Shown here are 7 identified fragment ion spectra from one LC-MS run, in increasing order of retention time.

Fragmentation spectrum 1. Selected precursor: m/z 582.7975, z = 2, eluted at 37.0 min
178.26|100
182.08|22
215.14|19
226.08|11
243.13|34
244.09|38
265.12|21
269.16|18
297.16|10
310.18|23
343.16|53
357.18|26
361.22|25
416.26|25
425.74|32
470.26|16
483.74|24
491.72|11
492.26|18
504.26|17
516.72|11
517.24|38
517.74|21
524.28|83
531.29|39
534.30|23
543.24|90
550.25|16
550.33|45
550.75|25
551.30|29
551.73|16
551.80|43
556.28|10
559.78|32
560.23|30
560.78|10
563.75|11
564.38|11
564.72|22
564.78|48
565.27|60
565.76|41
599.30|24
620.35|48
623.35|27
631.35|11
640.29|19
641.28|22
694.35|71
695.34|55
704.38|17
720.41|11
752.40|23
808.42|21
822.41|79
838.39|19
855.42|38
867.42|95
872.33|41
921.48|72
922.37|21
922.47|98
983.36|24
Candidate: LENLEQQKY
Conf.: 99%
Elemental formula: C51H81N13O18
Precursor error: -1.5 ppm
Intensity explained: 19%
Bonds covered: 6 of 8
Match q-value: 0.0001
Protein's organism: Homo sapiens
Assigned peaks:
178.26|100 (none)
182.08|22 (y1)
215.14|19 (a2)
226.08|11 (none)
243.13|34 (b2)
244.09|38 (none)
265.12|21 (none)
269.16|18 (none)
297.16|10 (none)
310.18|23 (y2)
343.16|53 (none)
357.18|26 (b3)
361.22|25 (none)
416.26|25 (none)
425.74|32 (none)
470.26|16 (b4)
483.74|24 (none)
491.72|11 (none)
492.26|18 (b8^2+)
504.26|17 (none)
516.72|11 (none)
517.24|38 (none)
517.74|21 (none)
524.28|83 (none)
531.29|39 (none)
534.30|23 (none)
543.24|90 (none)
550.25|16 (none)
550.33|45 (none)
550.75|25 (none)
551.30|29 (none)
551.73|16 (none)
551.80|43 (none)
556.28|10 (none)
559.78|32 (none)
560.23|30 (none)
560.78|10 (none)
563.75|11 (none)
564.38|11 (none)
564.72|22 (none)
564.78|48 (none)
565.27|60 (none)
565.76|41 (none)
599.30|24 (b5)
620.35|48 (none)
623.35|27 (none)
631.35|11 (none)
640.29|19 (none)
641.28|22 (none)
694.35|71 (none)
695.34|55 (y5)
704.38|17 (none)
720.41|11 (none)
752.40|23 (none)
808.42|21 (y6)
822.41|79 (none)
838.39|19 (b7-NH3)
855.42|38 (b7)
867.42|95 (none)
872.33|41 (none)
921.48|72 (none)
922.37|21 (none)
922.47|98 (y7)
983.36|24 (none)
Likely interfering peptide: NEVQYDQRL, 2+, precursor 582.79. Ions: 244.09: b2, 343.16: b3, 416.26: y3, 531.29: y4, 694.35: y5, 822.41: y6, 921.48: y7

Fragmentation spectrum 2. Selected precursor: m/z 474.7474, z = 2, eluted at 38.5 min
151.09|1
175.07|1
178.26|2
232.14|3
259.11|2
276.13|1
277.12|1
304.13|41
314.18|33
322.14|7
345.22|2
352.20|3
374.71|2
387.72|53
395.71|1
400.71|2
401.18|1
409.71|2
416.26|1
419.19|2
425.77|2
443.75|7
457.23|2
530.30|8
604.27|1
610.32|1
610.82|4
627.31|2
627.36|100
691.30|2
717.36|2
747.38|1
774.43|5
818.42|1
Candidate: SSFPGGAIGR
Conf.: 99%
Elemental formula: C41H65N13O13
Precursor error: -2.4 ppm
Intensity explained: 87%
Bonds covered: 6 of 9
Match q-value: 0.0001
Protein's organism: Homo sapiens
Assigned peaks:
151.09|1 (none)
175.07|1 (b2)
178.26|2 (none)
232.14|3 (y2)
259.11|2 (none)
276.13|1 (none)
277.12|1 (none)
304.13|41 (b3-H2O)
314.18|33 (y7^2+)
322.14|7 (b3)
345.22|2 (y3)
352.20|3 (none)
374.71|2 (none)
387.72|53 (y8^2+)
395.71|1 (none)
400.71|2 (none)
401.18|1 (b4-H2O)
409.71|2 (none)
416.26|1 (y4)
419.19|2 (b4)
425.77|2 (none)
443.75|7 (none)
457.23|2 (none)
530.30|8 (y6)
604.27|1 (b7)
610.32|1 (none)
610.82|4 (none)
627.31|2 (none)
627.36|100 (y7)
691.30|2 (none)
717.36|2 (b8)
747.38|1 (none)
774.43|5 (y8)
818.42|1 (none)

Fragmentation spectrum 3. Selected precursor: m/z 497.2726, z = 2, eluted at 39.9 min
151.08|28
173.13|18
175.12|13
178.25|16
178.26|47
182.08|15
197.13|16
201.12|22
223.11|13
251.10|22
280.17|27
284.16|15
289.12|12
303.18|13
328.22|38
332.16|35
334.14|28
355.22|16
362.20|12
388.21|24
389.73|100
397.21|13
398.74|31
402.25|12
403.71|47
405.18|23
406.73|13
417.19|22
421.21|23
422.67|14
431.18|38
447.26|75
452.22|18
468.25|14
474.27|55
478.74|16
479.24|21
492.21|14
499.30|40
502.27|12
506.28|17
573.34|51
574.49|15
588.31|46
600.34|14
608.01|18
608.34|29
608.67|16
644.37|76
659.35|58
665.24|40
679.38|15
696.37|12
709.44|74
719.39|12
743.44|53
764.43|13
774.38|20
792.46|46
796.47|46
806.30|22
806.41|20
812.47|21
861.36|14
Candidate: YSVAVEAVR
Conf.: 99%
Elemental formula: C44H72N12O14
Precursor error: +1.6 ppm
Intensity explained: 22%
Bonds covered: 5 of 8
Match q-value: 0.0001
Assigned peaks:
151.08|28 (none)
173.13|18 (none)
175.12|13 (y1)
178.25|16 (none)
178.26|47 (none)
182.08|15 (none)
197.13|16 (none)
201.12|22 (none)
223.11|13 (a2)
251.10|22 (b2)
280.17|27 (none)
284.16|15 (none)
289.12|12 (none)
303.18|13 (none)
328.22|38 (none)
332.16|35 (b3-H2O)
334.14|28 (none)
355.22|16 (none)
362.20|12 (none)
388.21|24 (none)
389.73|100 (none)
397.21|13 (none)
398.74|31 (none)
402.25|12 (none)
403.71|47 (none)
405.18|23 (none)
406.73|13 (y8-H2O^2+)
417.19|22 (none)
421.21|23 (b4)
422.67|14 (none)
431.18|38 (none)
447.26|75 (none)
452.22|18 (none)
468.25|14 (none)
474.27|55 (y4)
478.74|16 (none)
479.24|21 (none)
492.21|14 (none)
499.30|40 (none)
502.27|12 (b5-H2O)
506.28|17 (none)
573.34|51 (y5)
574.49|15 (none)
588.31|46 (none)
600.34|14 (none)
608.01|18 (none)
608.34|29 (none)
608.67|16 (none)
644.37|76 (y6)
659.35|58 (none)
665.24|40 (none)
679.38|15 (none)
696.37|12 (none)
709.44|74 (none)
719.39|12 (none)
743.44|53 (y7)
764.43|13 (none)
774.38|20 (none)
792.46|46 (none)
796.47|46 (none)
806.30|22 (none)
806.41|20 (none)
812.47|21 (y8-H2O)
861.36|14 (none)
Likely interfering peptide: DAFADAVQR, 2+, precursor 496.74. Ions: 303.18: y2, 334.14: b3, 402.25: y3, 405.18: b4, 588.31: y5, 659.35: y6, 806.41: y7

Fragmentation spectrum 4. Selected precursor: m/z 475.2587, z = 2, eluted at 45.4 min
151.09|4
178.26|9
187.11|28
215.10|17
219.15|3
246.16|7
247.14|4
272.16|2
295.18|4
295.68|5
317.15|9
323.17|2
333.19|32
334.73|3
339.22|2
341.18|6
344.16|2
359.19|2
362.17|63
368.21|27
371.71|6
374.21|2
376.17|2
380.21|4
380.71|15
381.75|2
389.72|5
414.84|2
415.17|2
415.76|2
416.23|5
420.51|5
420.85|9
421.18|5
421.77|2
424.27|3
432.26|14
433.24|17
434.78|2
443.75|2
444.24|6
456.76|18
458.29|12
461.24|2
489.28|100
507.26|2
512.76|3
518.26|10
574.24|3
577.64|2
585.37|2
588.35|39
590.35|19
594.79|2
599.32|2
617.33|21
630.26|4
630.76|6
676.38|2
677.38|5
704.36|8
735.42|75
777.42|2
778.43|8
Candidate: DVFVGVSAR
Conf.: 99%
Elemental formula: C42H68N12O13
Precursor error: -0.0 ppm
Intensity explained: 69%
Bonds covered: 6 of 8
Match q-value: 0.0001
Protein's organism: Homo sapiens
Assigned peaks:
151.09|4 (none)
178.26|9 (none)
187.11|28 (a2)
215.10|17 (b2)
219.15|3 (internal VF-CO)
246.16|7 (y2)
247.14|4 (internal VF)
272.16|2 (none)
295.18|4 (none)
295.68|5 (none)
317.15|9 (none)
323.17|2 (none)
333.19|32 (y3)
334.73|3 (none)
339.22|2 (none)
341.18|6 (none)
344.16|2 (b3-H2O)
359.19|2 (none)
362.17|63 (b3)
368.21|27 (y7^2+)
371.71|6 (none)
374.21|2 (none)
376.17|2 (none)
380.21|4 (none)
380.71|15 (none)
381.75|2 (none)
389.72|5 (none)
414.84|2 (none)
415.17|2 (none)
415.76|2 (none)
416.23|5 (none)
420.51|5 (none)
420.85|9 (none)
421.18|5 (none)
421.77|2 (none)
424.27|3 (none)
432.26|14 (y4)
433.24|17 (a4)
434.78|2 (none)
443.75|2 (none)
444.24|6 (none)
456.76|18 (none)
458.29|12 (none)
461.24|2 (b4)
489.28|100 (y5)
507.26|2 (none)
512.76|3 (none)
518.26|10 (b5)
574.24|3 (none)
577.64|2 (none)
585.37|2 (none)
588.35|39 (y6)
590.35|19 (none)
594.79|2 (none)
599.32|2 (b6-H2O)
617.33|21 (b6)
630.26|4 (none)
630.76|6 (none)
676.38|2 (none)
677.38|5 (none)
704.36|8 (b7)
735.42|75 (y7)
777.42|2 (none)
778.43|8 (none)
Likely interfering peptide: VATSPGRLF, 2+, precursor 474.27. Ions: 272.16: b3, 359.19: b4, 676.38: y6, 777.42: y7

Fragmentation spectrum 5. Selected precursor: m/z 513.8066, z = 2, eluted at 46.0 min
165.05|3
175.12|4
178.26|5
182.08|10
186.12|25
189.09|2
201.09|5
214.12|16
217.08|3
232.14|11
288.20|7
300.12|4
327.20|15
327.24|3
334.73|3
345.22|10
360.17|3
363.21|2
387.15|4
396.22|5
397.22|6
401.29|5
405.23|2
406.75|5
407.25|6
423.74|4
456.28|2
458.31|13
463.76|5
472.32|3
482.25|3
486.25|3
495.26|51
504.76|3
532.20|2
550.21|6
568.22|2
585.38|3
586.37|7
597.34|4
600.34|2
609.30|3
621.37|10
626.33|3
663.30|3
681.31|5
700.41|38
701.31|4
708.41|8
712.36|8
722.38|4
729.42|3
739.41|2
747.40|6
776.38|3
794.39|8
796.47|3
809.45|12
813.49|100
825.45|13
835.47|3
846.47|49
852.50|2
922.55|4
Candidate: NVINNAILR
Conf.: 99%
Elemental formula: C44H79N15O13
Precursor error: +0.5 ppm
Intensity explained: 43%
Bonds covered: 7 of 8
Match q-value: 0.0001
Protein's organism: Homo sapiens
Assigned peaks:
165.05|3 (none)
175.12|4 (y1)
178.26|5 (none)
182.08|10 (none)
186.12|25 (a2)
189.09|2 (none)
201.09|5 (none)
214.12|16 (b2)
217.08|3 (none)
232.14|11 (none)
288.20|7 (y2)
300.12|4 (none)
327.20|15 (b3)
327.24|3 (none)
334.73|3 (none)
345.22|10 (none)
360.17|3 (none)
363.21|2 (none)
387.15|4 (none)
396.22|5 (none)
397.22|6 (none)
401.29|5 (y3)
405.23|2 (none)
406.75|5 (none)
407.25|6 (y7^2+)
423.74|4 (none)
456.28|2 (none)
458.31|13 (none)
463.76|5 (none)
472.32|3 (y4)
482.25|3 (none)
486.25|3 (none)
495.26|51 (none)
504.76|3 (none)
532.20|2 (none)
550.21|6 (none)
568.22|2 (none)
585.38|3 (none)
586.37|7 (y5)
597.34|4 (none)
600.34|2 (none)
609.30|3 (b6-NH3)
621.37|10 (none)
626.33|3 (b6)
663.30|3 (none)
681.31|5 (none)
700.41|38 (y6)
701.31|4 (none)
708.41|8 (none)
712.36|8 (none)
722.38|4 (b7-NH3)
729.42|3 (none)
739.41|2 (b7)
747.40|6 (none)
776.38|3 (none)
794.39|8 (none)
796.47|3 (y7-NH3)
809.45|12 (none)
813.49|100 (y7)
825.45|13 (none)
835.47|3 (b8-NH3)
846.47|49 (none)
852.50|2 (b8)
922.55|4 (none)
Likely interfering peptide: DTTSYLIGR, 2+, precursor 513.27. Ions: 217.08: b2, 232.14: y2, 345.22: y3, 458.31: y4, 568.22: b5, 621.37: y5, 681.31: b6, 708.41: y6, 794.39: b7, 809.45: y7

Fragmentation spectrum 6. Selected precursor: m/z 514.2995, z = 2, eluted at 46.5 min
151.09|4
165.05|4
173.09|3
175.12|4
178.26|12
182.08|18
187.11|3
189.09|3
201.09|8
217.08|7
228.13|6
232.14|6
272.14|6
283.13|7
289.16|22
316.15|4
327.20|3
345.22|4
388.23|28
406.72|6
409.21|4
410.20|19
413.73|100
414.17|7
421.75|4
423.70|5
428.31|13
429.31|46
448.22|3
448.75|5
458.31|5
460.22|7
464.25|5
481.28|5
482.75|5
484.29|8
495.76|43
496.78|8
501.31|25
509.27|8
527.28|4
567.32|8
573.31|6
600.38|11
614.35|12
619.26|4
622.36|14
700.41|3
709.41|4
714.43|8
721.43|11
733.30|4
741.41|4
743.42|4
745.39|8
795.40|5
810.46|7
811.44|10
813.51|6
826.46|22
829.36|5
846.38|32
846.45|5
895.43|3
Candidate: EALNVLVNR
Conf.: 99%
Elemental formula: C44H78N14O14
Precursor error: +2.2 ppm
Intensity explained: 27%
Bonds covered: 7 of 8
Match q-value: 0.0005
Protein's organism: Homo sapiens
Assigned peaks:
151.09|4 (none)
165.05|4 (none)
173.09|3 (a2)
175.12|4 (y1)
178.26|12 (none)
182.08|18 (none)
187.11|3 (none)
189.09|3 (none)
201.09|8 (b2)
217.08|7 (none)
228.13|6 (none)
232.14|6 (none)
272.14|6 (y2-NH3)
283.13|7 (none)
289.16|22 (y2)
316.15|4 (none)
327.20|3 (internal LNV)
345.22|4 (none)
388.23|28 (y3)
406.72|6 (none)
409.21|4 (none)
410.20|19 (b4-H2O)
413.73|100 (none)
414.17|7 (none)
421.75|4 (none)
423.70|5 (none)
428.31|13 (none)
429.31|46 (none)
448.22|3 (none)
448.75|5 (none)
458.31|5 (none)
460.22|7 (none)
464.25|5 (none)
481.28|5 (none)
482.75|5 (none)
484.29|8 (y4-NH3)
495.76|43 (none)
496.78|8 (none)
501.31|25 (y4)
509.27|8 (b5-H2O)
527.28|4 (b5)
567.32|8 (none)
573.31|6 (none)
600.38|11 (y5)
614.35|12 (none)
619.26|4 (none)
622.36|14 (b6-H2O)
700.41|3 (none)
709.41|4 (none)
714.43|8 (y6)
721.43|11 (b7-H2O)
733.30|4 (none)
741.41|4 (none)
743.42|4 (none)
745.39|8 (none)
795.40|5 (none)
810.46|7 (none)
811.44|10 (none)
813.51|6 (none)
826.46|22 (none)
829.36|5 (none)
846.38|32 (none)
846.45|5 (none)
895.43|3 (none)

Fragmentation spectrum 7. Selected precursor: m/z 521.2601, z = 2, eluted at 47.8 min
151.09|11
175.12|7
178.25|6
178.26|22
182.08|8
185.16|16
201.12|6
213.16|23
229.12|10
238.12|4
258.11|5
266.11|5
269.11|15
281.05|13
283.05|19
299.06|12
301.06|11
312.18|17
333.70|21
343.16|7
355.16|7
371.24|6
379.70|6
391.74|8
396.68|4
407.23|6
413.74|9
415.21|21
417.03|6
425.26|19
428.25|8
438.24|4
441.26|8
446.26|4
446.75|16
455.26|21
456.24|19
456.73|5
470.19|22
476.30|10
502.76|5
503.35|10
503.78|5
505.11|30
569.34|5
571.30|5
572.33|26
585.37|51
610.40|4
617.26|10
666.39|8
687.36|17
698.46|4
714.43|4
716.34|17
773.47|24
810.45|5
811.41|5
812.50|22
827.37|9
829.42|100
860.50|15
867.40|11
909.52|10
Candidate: [-17.0265]-QTAADFIHR
Conf.: 99%
Elemental formula: C46H68N14O14
Precursor error: +1.6 ppm
Intensity explained: 18%
Bonds covered: 6 of 8
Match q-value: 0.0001
Protein's organism: Homo sapiens
Assigned peaks:
151.09|11 (none)
175.12|7 (y1)
178.25|6 (none)
178.26|22 (none)
182.08|8 (none)
185.16|16 (none)
201.12|6 (none)
213.16|23 (none)
229.12|10 (none)
238.12|4 (none)
258.11|5 (internal AAD)
266.11|5 (b3-H2O)
269.11|15 (none)
281.05|13 (none)
283.05|19 (none)
299.06|12 (none)
301.06|11 (none)
312.18|17 (y2)
333.70|21 (none)
343.16|7 (none)
355.16|7 (b4)
371.24|6 (none)
379.70|6 (y6^2+)
391.74|8 (none)
396.68|4 (none)
407.23|6 (none)
413.74|9 (none)
415.21|21 (none)
417.03|6 (none)
425.26|19 (y3)
428.25|8 (none)
438.24|4 (none)
441.26|8 (none)
446.26|4 (none)
446.75|16 (none)
455.26|21 (none)
456.24|19 (none)
456.73|5 (none)
470.19|22 (b5)
476.30|10 (none)
502.76|5 (none)
503.35|10 (none)
503.78|5 (none)
505.11|30 (none)
569.34|5 (none)
571.30|5 (none)
572.33|26 (y4)
585.37|51 (none)
610.40|4 (none)
617.26|10 (b6)
666.39|8 (none)
687.36|17 (y5)
698.46|4 (none)
714.43|4 (none)
716.34|17 (none)
773.47|24 (none)
810.45|5 (none)
811.41|5 (none)
812.50|22 (none)
827.37|9 (none)
829.42|100 (none)
860.50|15 (none)
867.40|11 (b8)
909.52|10 (none)
Likely interfering peptide: VENLPRTVI, 2+, precursor 520.81. Ions: 229.12: b2, 343.16: b3, 456.24: b4, 585.37: y5, 698.46: y6, 810.45: b7, 812.50: y7, 909.52: b8

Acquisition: The sample derives from Homo sapiens. The sample: material: brain tumor tissue; clinical group: medulloblastoma; extract: HLA class I immunoprecipitation (W6/32). The peptides under study were measured in the absence of a protease digestion step. Instrument: Orbitrap Fusion Lumos, CID.